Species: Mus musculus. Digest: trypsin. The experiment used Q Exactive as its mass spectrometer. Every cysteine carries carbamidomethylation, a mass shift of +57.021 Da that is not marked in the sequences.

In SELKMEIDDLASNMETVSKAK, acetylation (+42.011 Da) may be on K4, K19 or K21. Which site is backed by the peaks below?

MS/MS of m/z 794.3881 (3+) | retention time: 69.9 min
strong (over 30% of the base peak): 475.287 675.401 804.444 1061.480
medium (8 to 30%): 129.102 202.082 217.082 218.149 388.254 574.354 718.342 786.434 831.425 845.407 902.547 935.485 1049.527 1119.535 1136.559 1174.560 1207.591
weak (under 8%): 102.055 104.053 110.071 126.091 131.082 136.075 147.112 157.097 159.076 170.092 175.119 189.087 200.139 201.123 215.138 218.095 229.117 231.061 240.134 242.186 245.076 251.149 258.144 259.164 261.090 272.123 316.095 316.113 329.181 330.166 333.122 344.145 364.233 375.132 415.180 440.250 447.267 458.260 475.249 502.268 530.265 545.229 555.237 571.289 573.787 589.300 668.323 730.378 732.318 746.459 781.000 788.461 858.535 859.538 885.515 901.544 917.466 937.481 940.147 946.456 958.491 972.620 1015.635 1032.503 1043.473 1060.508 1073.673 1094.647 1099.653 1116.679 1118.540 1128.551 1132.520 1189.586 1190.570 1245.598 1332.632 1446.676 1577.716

The modification is assigned to K19: SELKMEIDDLASNMETVSK[Acetyl]AK. The observation of y(1) at 147.112 and y(2) at 218.149 is consistent with K19 and inconsistent with K21. Ion evidence (y(6) at 675.401, y(7) at 804.444 and b(9) at 1061.480) fits K19, not K4.

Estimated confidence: 99%
Peak annotations:
m/z 102.055: E immonium
m/z 104.053: M immonium
m/z 126.091: K(ac)-NH3 immonium
m/z 129.102: y(1)-H2O
m/z 131.082: internal AS-CO
m/z 147.112: y(1)
m/z 159.076: internal AS
m/z 189.087: a(2)
m/z 200.139: y(2)-H2O
m/z 201.123: y(2)-NH3
m/z 202.082: internal SN
m/z 217.082: b(2)
m/z 218.149: y(2)
m/z 229.117: internal ID
m/z 231.061: internal DD
m/z 240.134: internal SK[Acetyl]-H2O
m/z 242.186: internal LK
m/z 258.144: internal SK[Acetyl]
m/z 261.090: internal ME
m/z 329.181: internal SK[Acetyl]A
m/z 330.166: b(3)
m/z 333.122: internal SNM
m/z 344.145: internal IDD
m/z 375.132: internal NME
m/z 388.254: y(3)
m/z 415.180: internal DDLA
m/z 440.250: b(4)-H2O
m/z 458.260: b(4)
m/z 475.287: y(4)
m/z 502.268: internal ELKM
m/z 571.289: b(5)-H2O
m/z 574.354: y(5)
m/z 589.300: b(5)
m/z 675.401: y(6)
m/z 718.342: b(6)
m/z 786.434: y(7)-H2O
m/z 804.444: y(7)
m/z 831.425: b(7)
m/z 917.466: y(8)-H2O
m/z 935.485: y(8)
m/z 946.456: b(8)
m/z 1032.503: y(9)-NH3
m/z 1043.473: b(9)-H2O
m/z 1049.527: y(9)
m/z 1061.480: b(9)
m/z 1118.540: y(10)-H2O
m/z 1119.535: y(10)-NH3
m/z 1136.559: y(10)
m/z 1174.560: b(10)
m/z 1189.586: y(11)-H2O
m/z 1190.570: y(11)-NH3
m/z 1207.591: y(11)
m/z 1245.598: b(11)
m/z 1332.632: b(12)
m/z 1446.676: b(13)
m/z 1577.716: b(14)